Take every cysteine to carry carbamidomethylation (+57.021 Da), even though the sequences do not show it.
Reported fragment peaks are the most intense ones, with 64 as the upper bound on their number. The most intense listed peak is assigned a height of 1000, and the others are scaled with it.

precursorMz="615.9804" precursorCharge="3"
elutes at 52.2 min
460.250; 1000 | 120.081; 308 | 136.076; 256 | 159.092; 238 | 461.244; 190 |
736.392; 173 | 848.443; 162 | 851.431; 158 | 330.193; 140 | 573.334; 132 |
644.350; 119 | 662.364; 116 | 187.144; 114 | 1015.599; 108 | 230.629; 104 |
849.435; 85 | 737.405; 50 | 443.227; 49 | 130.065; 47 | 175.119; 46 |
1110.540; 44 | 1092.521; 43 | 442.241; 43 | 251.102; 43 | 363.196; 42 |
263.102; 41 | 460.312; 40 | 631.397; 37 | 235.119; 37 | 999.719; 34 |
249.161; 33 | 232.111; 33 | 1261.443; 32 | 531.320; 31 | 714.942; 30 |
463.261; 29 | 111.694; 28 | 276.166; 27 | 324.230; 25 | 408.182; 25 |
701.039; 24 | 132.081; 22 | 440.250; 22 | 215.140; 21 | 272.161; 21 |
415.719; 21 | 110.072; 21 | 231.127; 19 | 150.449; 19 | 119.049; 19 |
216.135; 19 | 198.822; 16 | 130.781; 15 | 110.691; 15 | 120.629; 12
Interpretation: HPIISNWFDYIPSTR, probability 0.99
Monoisotopic mass: 1844.9210 Da
Mass error: -0.9 ppm
Bonds covered: 10 of 14
Protein's organism: Homo sapiens
Observed mass: 1844.919 Da
Residues whose order the peaks leave open: H1-P2, I3-N6
Peak labels:
460.250; 1000 = y4 | 120.081; 308 = imm F | 136.076; 256 = imm Y | 159.092; 238 = imm W | 461.244; 190 = none |
736.392; 173 = y6 | 848.443; 162 = b7 | 851.431; 158 = y7 | 330.193; 140 = b3-H2O | 573.334; 132 = y5 |
644.350; 119 = b6-H2O | 662.364; 116 = b6 | 187.144; 114 = none | 1015.599; 108 = none | 230.629; 104 = y4²⁺ |
849.435; 85 = none | 737.405; 50 = none | 443.227; 49 = y4-NH3 | 130.065; 47 = none | 175.119; 46 = y1 |
1110.540; 44 = b9 | 1092.521; 43 = b9-H2O | 442.241; 43 = y4-H2O | 251.102; 43 = none | 363.196; 42 = y3 |
263.102; 41 = internal FD | 460.312; 40 = none | 631.397; 37 = none | 235.119; 37 = b2 | 999.719; 34 = none |
249.161; 33 = none | 232.111; 33 = none | 1261.443; 32 = none | 531.320; 31 = none | 714.942; 30 = none |
463.261; 29 = none | 111.694; 28 = none | 276.166; 27 = y2 | 324.230; 25 = internal PII | 408.182; 25 = none |
701.039; 24 = none | 132.081; 22 = none | 440.250; 22 = none | 215.140; 21 = none | 272.161; 21 = none |
415.719; 21 = b7-H2O²⁺ | 110.072; 21 = imm H | 231.127; 19 = none | 150.449; 19 = none | 119.049; 19 = none |
216.135; 19 = none | 198.822; 16 = none | 130.781; 15 = none | 110.691; 15 = none | 120.629; 12 = none

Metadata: The sample was sourced from Homo sapiens. Digestion of the proteins employed trypsin. Precursors were fragmented using HCD.